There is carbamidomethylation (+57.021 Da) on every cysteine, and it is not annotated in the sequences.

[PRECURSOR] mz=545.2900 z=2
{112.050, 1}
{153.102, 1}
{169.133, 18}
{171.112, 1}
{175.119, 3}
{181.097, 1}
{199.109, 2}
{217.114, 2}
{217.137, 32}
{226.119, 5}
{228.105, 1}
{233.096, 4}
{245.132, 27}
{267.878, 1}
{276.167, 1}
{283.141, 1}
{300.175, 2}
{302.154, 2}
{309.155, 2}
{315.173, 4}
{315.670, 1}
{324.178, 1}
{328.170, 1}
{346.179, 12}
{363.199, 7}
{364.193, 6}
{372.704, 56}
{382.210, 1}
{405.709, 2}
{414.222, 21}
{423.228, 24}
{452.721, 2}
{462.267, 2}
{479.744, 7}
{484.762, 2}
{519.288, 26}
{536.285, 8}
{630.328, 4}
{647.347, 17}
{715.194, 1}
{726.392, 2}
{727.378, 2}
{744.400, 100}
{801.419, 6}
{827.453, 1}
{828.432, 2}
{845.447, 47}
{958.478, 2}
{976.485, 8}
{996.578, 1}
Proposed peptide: LMTPQGVSTR
Confidence: confident, 99%
Modified residues: none; Elemental formula: C45H80N14O15S; Calculated mass: 1088.5648 Da; Precursor error: +0.6 ppm; Cleavages seen: 9 of 9; Protein: Lipoprotein LpqB (FEAC_19450, A0A0D8FST7); Observed mass: 1088.565 Da
Labelled peaks: 171.112 is int TP-CO, 175.119 is y1, 181.097 is int TP-H2O, 199.109 is int TP, 217.137 is a2, 226.119 is int PQ, 233.096 is int MT, 245.132 is b2, 276.167 is y2, 283.141 is int PQG, 315.173 is y6-H2O++, 324.178 is y6++, 328.170 is b3-H2O, 346.179 is b3, 363.199 is y3, 364.193 is y7-NH3++, 372.704 is y7++, 382.210 is int PQGV, 414.222 is y8-H2O++, 423.228 is y8++, 462.267 is y4, 479.744 is y9-H2O++, 519.288 is y5, 536.285 is precursor-H2O++, 647.347 is y6, 726.392 is y7-H2O, 727.378 is b7, 744.400 is y7, 845.447 is y8, 958.478 is y9-H2O, 976.485 is y9

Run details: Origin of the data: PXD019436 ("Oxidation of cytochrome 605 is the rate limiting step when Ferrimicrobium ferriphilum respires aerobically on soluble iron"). The sample is from Ferrimicrobium acidiphilum DSM 19497. Experimental condition: strain: DSM 19497; material: cells. The protein sample was treated with trypsin for digestion. MS instrument: Orbitrap Fusion | fragmentation: HCD.